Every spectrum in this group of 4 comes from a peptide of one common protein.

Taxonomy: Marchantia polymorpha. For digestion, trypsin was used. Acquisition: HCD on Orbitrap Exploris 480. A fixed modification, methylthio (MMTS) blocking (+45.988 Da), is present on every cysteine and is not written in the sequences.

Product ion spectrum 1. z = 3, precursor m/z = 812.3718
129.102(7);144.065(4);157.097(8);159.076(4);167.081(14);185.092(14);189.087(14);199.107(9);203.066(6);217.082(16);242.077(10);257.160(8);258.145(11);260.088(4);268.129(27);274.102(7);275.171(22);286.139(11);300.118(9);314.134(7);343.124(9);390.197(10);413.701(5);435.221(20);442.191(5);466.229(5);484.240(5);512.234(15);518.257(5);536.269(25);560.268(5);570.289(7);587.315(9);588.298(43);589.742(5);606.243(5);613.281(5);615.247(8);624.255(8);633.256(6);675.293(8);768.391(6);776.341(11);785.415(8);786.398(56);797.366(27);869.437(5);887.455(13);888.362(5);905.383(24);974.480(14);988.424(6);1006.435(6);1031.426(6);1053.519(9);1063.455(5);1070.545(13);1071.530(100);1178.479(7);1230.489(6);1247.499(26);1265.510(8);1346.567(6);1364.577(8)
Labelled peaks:
275.171,y2
390.197,y3
588.298,y5
786.398,y7
974.480,y9
1071.530,y10
536.269,y10++
217.082,b2
560.268,b5
675.293,b6
776.341,b7
905.383,b8
1006.435,b9
1063.455,b10
1178.479,b11
589.742,b11++
1265.510,b12
633.256,b12++
1364.577,b13
129.102,y1-H2O
257.160,y2-H2O
258.145,y2-NH3
570.289,y5-H2O
286.139,y5-NH3++
768.391,y7-H2O
869.437,y8-H2O
435.221,y8-H2O++
1053.519,y10-H2O
300.118,b3-H2O
888.362,b8-NH3
988.424,b9-H2O
1247.499,b12-H2O
624.255,b12-H2O++
1346.567,b13-H2O
189.087,a2
157.097,int. PS-CO
159.076,int. TG
167.081,int. PS-H2O
185.092,int. PS
199.107,int. TP
203.066,int. DS
242.077,int. GDS-H2O
260.088,int. GDS
274.102,int. TGD
314.134,int. PTN(deam)
442.191,int. PTN(deam)Q
484.240,int. PSTPT
512.234,int. PTPTN(deam)
Proposed sequence: DTTNKDTETGDSVPSTPTPTN(deam)QK, 0.99

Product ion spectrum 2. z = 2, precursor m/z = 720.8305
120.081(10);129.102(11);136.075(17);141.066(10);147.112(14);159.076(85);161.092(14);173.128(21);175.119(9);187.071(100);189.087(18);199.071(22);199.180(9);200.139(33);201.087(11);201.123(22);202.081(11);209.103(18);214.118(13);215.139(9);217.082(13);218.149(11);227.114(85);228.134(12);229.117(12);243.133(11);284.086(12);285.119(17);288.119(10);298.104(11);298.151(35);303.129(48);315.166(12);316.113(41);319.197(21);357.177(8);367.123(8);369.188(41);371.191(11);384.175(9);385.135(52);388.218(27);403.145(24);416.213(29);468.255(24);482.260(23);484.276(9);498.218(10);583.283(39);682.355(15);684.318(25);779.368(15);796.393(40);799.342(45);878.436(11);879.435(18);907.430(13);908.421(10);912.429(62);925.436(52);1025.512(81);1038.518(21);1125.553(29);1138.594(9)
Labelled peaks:
227.114,y2
298.151,y3
369.188,y4
468.255,y5
583.283,y6
682.355,y7
796.393,y8
925.436,y9
1038.518,y10
1125.553,y11
187.071,b2
316.113,b3
403.145,b4
209.103,y2-H2O
779.368,y8-NH3
907.430,y9-H2O
298.104,b3-H2O
385.135,b4-H2O
498.218,b5-H2O
159.076,a2
288.119,a3
173.128,int. SL-CO
189.087,int. ES-CO
199.071,int. ES-H2O
201.087,int. AE
201.123,int. SL
214.118,int. NV
215.139,int. LE-CO
217.082,int. ES
243.133,int. LE
357.177,int. LEN
Proposed sequence: DAESLENVDVAAHA, 0.99

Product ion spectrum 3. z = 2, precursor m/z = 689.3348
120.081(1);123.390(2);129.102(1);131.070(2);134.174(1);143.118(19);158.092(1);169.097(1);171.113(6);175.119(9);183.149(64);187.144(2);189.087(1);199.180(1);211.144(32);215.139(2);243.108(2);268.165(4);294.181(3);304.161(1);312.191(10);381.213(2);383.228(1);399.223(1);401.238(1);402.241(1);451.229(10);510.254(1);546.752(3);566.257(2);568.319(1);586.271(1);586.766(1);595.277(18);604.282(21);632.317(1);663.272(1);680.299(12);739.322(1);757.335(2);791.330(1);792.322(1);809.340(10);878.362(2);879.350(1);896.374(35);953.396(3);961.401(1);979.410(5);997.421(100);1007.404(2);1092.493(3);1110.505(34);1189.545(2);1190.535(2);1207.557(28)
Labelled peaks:
175.119,y1
304.161,y2
451.229,y3
566.257,y4
680.299,y5
809.340,y6
896.374,y7
997.421,y8
1110.505,y9
1207.557,y10
604.282,y10++
171.113,b2
268.165,b3
158.092,y1-NH3
663.272,y5-NH3
791.330,y6-H2O
792.322,y6-NH3
878.362,y7-H2O
879.350,y7-NH3
979.410,y8-H2O
1092.493,y9-H2O
546.752,y9-H2O++
1189.545,y10-H2O
1190.535,y10-NH3
595.277,y10-H2O++
143.118,a2
183.149,int. PL-CO
187.144,int. LT-CO
189.087,int. TS
211.144,int. PL
215.139,int. LT
294.181,int. PLT-H2O
312.191,int. PLT
399.223,int. PLTS
120.081,imm F
Proposed sequence: AVPLTSENDFER, 0.99

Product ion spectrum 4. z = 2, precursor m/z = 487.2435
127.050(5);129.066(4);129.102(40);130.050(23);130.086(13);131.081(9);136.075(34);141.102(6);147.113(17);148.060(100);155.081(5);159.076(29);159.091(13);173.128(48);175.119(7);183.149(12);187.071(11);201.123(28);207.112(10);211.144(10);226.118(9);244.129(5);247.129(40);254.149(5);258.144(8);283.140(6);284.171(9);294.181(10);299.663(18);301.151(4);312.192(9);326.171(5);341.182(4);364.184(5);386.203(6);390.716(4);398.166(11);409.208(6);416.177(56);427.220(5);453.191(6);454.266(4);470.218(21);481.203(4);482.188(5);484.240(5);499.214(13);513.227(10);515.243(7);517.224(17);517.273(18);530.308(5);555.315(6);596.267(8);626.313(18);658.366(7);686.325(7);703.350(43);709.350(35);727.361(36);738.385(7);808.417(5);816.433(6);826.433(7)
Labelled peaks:
148.060,y1
247.129,y2
301.151,b3
416.177,b4
513.227,b5
626.313,b6
727.361,b7
364.184,b7++
826.433,b8
130.050,y1-H2O
283.140,b3-H2O
398.166,b4-H2O
709.350,b7-H2O
808.417,b8-H2O
294.181,int. PIT-H2O
312.192,int. PIT
326.171,int. DPI
341.182,int. KDP
427.220,int. DPIT
454.266,int. KDPI
Proposed sequence: GDKDPITVE, 0.99

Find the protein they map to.
Uncharacterized protein (AXG93_1823s1020, A0A176VWK6).